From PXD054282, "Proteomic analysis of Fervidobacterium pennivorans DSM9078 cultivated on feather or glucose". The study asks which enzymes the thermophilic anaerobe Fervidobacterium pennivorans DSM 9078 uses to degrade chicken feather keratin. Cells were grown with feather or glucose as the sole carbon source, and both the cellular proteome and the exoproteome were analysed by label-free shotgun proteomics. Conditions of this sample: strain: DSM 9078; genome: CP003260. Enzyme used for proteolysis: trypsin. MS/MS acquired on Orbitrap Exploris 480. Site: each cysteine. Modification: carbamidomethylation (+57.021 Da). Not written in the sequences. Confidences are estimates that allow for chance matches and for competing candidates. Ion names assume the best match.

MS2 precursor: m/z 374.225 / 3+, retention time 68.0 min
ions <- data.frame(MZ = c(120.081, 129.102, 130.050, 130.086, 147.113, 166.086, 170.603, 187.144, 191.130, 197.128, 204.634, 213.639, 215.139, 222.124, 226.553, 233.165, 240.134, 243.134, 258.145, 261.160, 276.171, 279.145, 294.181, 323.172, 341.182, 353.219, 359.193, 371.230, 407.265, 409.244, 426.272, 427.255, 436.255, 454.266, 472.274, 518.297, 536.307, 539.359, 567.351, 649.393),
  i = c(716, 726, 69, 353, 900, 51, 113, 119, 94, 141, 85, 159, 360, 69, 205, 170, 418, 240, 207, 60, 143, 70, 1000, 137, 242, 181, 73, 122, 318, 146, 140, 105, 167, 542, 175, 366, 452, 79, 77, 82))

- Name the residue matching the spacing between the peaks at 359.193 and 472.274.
  With a residue mass of 113.084, leucine or isoleucine (L/I) matches the gap of 113.081.

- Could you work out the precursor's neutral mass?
  Evaluating 3 × (m/z − 1.00728) gives 1119.653 Da.

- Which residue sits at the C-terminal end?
  Lysine [K].

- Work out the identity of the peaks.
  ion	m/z
F immonium	120.081
y1-H2O	129.102
y1-NH3	130.086
y1	147.113
TL-CO internal	187.144
TL-H2O internal	197.128
TL internal	215.139
IF-CO internal	233.165
b2-H2O	240.134
LE internal	243.134
b2	258.145
IF internal	261.160
y2-H2O	276.171
y2	294.181
b3-H2O	341.182
b3	359.193
y3	407.265
b4-H2O	454.266
b4	472.274
y4-H2O	518.297
y4	536.307
b5-H2O	567.351
y5	649.393

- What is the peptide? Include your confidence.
  EKTLLEIFK
Conf.: 99%

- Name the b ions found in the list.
  b2, b3 and b4.